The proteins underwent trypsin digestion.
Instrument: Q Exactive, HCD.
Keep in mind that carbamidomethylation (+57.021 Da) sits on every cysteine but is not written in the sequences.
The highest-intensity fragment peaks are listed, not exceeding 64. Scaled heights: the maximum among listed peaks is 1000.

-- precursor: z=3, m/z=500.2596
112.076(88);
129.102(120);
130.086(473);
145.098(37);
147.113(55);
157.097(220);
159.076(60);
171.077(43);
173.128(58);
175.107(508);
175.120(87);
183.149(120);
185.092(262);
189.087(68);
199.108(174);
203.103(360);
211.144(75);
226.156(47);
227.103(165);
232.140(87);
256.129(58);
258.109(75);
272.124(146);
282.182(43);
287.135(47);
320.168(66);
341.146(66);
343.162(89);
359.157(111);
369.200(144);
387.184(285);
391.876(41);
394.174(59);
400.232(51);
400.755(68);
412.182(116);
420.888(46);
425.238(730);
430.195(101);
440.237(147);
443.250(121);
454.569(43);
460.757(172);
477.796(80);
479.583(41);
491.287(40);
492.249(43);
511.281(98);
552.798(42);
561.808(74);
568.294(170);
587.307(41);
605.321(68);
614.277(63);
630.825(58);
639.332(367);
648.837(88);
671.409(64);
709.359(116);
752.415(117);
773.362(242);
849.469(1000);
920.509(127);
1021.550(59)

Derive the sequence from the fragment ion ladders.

Precursor (3+) at m/z 500.2596: neutral mass 1497.757 Da.

We read the y series from the C-terminus, starting from water plus a proton (19.018):
y1 175.120: +156.102 = R
y2 232.140: +57.020 = G
y3 369.200: +137.060 = H
y4 440.237: +71.037 = A
y5 568.294: +128.057 = Q
y6 639.332: +71.038 = A
y7 752.415: +113.083 = L/I
y8 849.469: +97.054 = P
y9 920.509: +71.040 = A
y10 1021.550: +101.041 = T
What remains between the final y ion and the whole peptide (MH+)? 477.21 = an open gap

Sequence with mass gaps: {477.21}TAPLAQAHGR. L stands for leucine or isoleucine, which have the same mass.

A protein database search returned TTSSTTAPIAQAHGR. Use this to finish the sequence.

477.21 Da is TTSST, whose residues add up to 477.207.
Total: 1497.754 Da calculated, 1497.757 Da from the precursor.

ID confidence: confident
Annotation: y1 at 175.12, y2 at 232.14, y3 at 369.20, y4 at 440.24, y5 at 568.29, y6 at 639.33, y6++ at 320.17, y7 at 752.42, y8 at 849.47, y8++ at 425.24, y9 at 920.51, y9++ at 460.76, y10 at 1021.55, y10++ at 511.28, y11++ at 561.81, y12++ at 605.32, y13++ at 648.84, b2 at 203.10, y11-H2O++ at 552.80, b2-H2O at 185.09, b3-H2O at 272.12, b4-H2O at 359.16, a2 at 175.11, internal TS-H2O at 171.08, internal PI-CO at 183.15, internal TS at 189.09, internal PI at 211.14, internal API at 282.18